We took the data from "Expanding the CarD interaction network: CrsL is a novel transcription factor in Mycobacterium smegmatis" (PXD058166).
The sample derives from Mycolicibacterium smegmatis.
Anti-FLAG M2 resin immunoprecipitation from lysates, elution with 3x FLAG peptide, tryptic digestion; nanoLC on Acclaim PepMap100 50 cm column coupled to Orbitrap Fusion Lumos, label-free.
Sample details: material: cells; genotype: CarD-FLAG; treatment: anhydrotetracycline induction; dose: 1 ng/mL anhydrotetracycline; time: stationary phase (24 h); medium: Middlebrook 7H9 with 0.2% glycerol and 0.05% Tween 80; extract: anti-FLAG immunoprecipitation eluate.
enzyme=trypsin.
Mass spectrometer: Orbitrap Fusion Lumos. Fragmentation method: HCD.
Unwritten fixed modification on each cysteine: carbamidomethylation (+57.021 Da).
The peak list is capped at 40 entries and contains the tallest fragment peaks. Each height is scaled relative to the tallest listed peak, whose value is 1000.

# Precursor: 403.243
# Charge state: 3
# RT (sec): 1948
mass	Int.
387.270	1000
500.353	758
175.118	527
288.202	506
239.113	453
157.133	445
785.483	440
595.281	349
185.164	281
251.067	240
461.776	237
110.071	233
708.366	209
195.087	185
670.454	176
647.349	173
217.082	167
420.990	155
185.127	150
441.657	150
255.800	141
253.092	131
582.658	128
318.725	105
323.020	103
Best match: ALTHDGILVIR, secure
PTMs: none; Formula: C54H94N16O15; Monoisotopic mass: 1206.7085 Da; Backbone bonds with an ion: 9 of 10; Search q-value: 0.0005; Protein match: Export or membrane protein (MSMEI_2971, I7FD68); Location: 127-137
Assigned peaks:
- y1, 175.12
- y2, 288.20
- y3, 387.27
- y4, 500.35
- y6, 670.45
- y7, 785.48
- y8++, 461.78
- b2, 185.13
- b6, 595.28
- b7, 708.37
- a2, 157.13
- int. TH, 239.11
- int. HD, 253.09
- immonium H, 110.07